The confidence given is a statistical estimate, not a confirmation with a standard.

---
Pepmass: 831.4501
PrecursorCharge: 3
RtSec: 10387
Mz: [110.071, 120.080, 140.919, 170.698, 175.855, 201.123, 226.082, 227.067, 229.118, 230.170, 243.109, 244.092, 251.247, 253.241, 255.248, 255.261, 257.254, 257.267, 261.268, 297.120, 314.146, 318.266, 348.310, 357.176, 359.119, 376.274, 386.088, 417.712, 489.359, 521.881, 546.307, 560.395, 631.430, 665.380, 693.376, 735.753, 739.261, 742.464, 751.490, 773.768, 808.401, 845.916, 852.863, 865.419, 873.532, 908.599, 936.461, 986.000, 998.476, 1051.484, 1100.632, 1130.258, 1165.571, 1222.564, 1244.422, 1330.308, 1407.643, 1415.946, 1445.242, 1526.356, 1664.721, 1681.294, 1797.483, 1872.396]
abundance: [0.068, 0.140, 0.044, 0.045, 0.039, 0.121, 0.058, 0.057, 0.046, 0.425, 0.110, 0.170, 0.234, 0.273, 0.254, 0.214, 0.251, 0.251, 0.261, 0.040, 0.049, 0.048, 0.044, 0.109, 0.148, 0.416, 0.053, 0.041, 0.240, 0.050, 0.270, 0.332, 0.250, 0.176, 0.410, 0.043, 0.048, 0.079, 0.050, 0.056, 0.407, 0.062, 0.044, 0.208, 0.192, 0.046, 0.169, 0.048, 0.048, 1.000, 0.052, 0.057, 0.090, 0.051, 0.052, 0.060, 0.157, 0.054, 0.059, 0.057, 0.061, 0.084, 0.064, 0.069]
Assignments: 376.274 y1 +K[+229.1629] | 489.359 y2 +L | 560.395 y3 +A | 631.430 y4 +A | 873.532 y6 +NQ | 546.307 b4 | 693.376 b5 +F | 808.401 b6 +N[+0.9840] | 865.419 b7 +G | 936.461 b8 +A | 1051.484 b9 +D | 1407.643 b12 +IQD | 742.464 y5-NH3 | 665.380 a5 | 201.123 internal DI-CO | 229.118 internal DI | 243.109 internal NQ | 244.092 internal QD | 314.146 internal NQA | 357.176 internal DIQ | 359.119 internal N[+0.9840]GAD | 120.080 immonium F | 230.170 intact tag
Candidates:
#1 [+229.1629]-GTTGFN[+0.9840]GADIQDLVNQAALK[+229.1629] - secure
Modifications: a TMT 6/10/11-plex tag on the N-terminus, deamidation on N6 and a TMT 6/10/11-plex tag on K20
Molecular formula: C103[13C]8H180N26[15N]2O36
Theoretical neutral mass: 2491.3324 Da
Intensity explained: 61%
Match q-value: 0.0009
Residues whose order the peaks leave open: G1-G4, I10-D12, L13-V14, N15-Q16

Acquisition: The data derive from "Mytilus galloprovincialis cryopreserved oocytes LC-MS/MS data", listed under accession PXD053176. Sample: Mytilus galloprovincialis. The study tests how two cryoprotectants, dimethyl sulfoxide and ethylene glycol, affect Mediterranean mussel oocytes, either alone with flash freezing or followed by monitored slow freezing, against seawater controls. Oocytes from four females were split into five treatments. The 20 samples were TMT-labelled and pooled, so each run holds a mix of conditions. Recorded for this sample: material: oocytes; multiplexed conditions: seawater control, DMSO 1.5 M, ethylene glycol 1.5 M, each cryoprotectant with flash freezing or monitored slow freezing; fraction: 5. Proteins were digested with trypsin. Measured on LTQ Orbitrap Elite.